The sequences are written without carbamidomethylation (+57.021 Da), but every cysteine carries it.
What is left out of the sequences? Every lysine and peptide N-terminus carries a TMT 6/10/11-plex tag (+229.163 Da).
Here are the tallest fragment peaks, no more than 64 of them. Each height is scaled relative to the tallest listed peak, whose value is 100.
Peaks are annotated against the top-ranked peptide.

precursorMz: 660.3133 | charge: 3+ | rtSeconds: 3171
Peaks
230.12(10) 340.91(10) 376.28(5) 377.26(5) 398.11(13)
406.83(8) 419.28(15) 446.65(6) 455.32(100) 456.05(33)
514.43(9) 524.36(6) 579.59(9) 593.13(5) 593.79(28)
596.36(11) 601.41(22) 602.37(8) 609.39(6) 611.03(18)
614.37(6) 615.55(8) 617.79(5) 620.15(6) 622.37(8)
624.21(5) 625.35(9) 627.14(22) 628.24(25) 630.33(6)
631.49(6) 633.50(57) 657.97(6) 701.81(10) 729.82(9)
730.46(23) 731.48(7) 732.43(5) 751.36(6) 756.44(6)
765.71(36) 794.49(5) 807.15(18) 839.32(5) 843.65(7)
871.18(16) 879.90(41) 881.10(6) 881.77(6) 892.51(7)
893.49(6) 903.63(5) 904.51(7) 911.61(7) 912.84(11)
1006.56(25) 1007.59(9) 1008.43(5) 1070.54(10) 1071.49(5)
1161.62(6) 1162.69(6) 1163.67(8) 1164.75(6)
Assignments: y9 1070.54; b2 524.36; b3²⁺ 340.91; b5²⁺ 455.32; b8²⁺ 657.97; b9²⁺ 701.81; b10²⁺ 729.82; b11²⁺ 765.71; b5-NH3 892.51; y7²⁺ or b4²⁺ 398.11; y9 isotope 1071.49
Likeliest peptide: FFRNDFEESGAM(+15.99)QR (confidence 98%)
Chemical formula: C83[13C]4H128N23[15N]O27S; Monoisotopic mass: 1977.9206 Da; Intensity explained: 26%; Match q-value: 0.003; From protein: Vacuolar proton pump subunit B (PECAL_1P27810, A0A8J2S9T4); Residues: 216-229; Precursor neutral mass: 1977.918 Da

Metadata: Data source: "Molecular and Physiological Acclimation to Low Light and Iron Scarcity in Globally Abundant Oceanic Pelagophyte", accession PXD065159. Sample: Pelagomonas calceolata. Experimental condition: strain: CCMP1756; material: cells; medium: Aquil synthetic seawater; mixed conditions: iron replete, deplete and resupply at high and low light, day and night, plus pooled reference; fraction: 10. Proteins were proteolysed with trypsin. Peptides were fragmented with CID and the spectra were recorded on LTQ Orbitrap Velos. Fragment tolerance: 0.5 m/z.